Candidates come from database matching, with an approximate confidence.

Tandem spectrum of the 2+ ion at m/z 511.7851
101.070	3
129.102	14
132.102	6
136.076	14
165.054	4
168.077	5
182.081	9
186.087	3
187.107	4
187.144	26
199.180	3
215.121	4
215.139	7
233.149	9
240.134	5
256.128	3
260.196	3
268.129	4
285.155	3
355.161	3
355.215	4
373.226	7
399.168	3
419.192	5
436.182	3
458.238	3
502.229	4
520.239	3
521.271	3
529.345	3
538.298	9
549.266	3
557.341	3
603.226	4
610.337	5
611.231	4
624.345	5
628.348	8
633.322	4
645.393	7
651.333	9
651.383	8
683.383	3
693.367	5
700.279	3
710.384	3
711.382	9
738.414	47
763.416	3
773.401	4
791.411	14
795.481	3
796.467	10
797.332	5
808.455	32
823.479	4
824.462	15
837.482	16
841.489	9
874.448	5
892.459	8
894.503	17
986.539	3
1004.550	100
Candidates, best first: {"QGVSLRSLY": 0.99}
PTMs: none | Monoisotopic mass: 1021.5556 Da | Error: +0.0 ppm | Backbone bonds with an ion: 6 of 8 | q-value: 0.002 | Protein: Transient receptor potential cation channel subfamily M member 2 (TRPM2, O94759) | Position in protein: 600-608 | Neutral mass: 1021.556 Da | Order taken from the database: R6-L8
Marked peaks: 182.081 y1, 538.298 y4, 651.383 y5, 738.414 y6, 837.482 y7, 894.503 y8, 186.087 b2, 285.155 b3, 841.489 b8, 521.271 y4-NH3, 168.077 b2-H2O, 268.129 b3-NH3, 355.161 b4-NH3, 624.345 b6-NH3, 711.382 b7-NH3, 823.479 b8-H2O, 824.462 b8-NH3, 101.070 a1, 136.076 imm(Y)

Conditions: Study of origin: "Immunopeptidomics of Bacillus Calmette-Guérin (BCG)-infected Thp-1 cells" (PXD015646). The spectra come from peptides that were not subjected to protease digestion. Instrument used: Orbitrap Fusion Lumos.